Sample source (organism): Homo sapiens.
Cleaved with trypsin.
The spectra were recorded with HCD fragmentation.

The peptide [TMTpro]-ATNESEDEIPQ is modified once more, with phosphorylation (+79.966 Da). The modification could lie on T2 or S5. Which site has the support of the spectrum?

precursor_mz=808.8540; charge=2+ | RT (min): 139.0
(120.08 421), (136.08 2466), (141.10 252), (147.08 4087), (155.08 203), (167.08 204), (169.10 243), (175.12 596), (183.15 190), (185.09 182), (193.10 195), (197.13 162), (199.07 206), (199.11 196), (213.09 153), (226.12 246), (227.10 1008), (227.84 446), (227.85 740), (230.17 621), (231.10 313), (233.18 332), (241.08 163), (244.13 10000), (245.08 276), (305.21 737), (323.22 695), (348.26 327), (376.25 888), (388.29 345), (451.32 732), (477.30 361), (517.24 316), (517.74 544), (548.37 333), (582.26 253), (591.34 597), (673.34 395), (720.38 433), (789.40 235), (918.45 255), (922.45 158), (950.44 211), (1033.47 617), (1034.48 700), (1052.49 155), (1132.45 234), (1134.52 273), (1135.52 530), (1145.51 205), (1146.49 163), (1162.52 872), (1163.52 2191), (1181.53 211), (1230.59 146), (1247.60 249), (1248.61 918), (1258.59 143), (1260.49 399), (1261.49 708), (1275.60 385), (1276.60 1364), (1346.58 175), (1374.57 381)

The site that agrees with b(2) at 477.30, b(3) at 591.34 and b(4) at 720.38 is S5 and not T2. The modification lies on S5, hence [TMTpro]-ATNES[Phospho]EDEIPQ.

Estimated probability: 0.99
Annotated peaks:
mz,ion
147.08,y(1)
244.13,y(2)
376.25,b(1)
477.30,b(2)
591.34,b(3)
720.38,b(4)
1260.49,b(8)
226.12,y(2)-H2O
227.10,y(2)-NH3
789.40,b(5)-H3PO4
918.45,b(6)-H3PO4
1033.47,b(7)-H3PO4
1162.52,b(8)-H3PO4
1275.60,b(9)-H3PO4
348.26,a(1)
245.08,int. ED
305.21,whole tag
1034.48,b(7)-H3PO4 isotope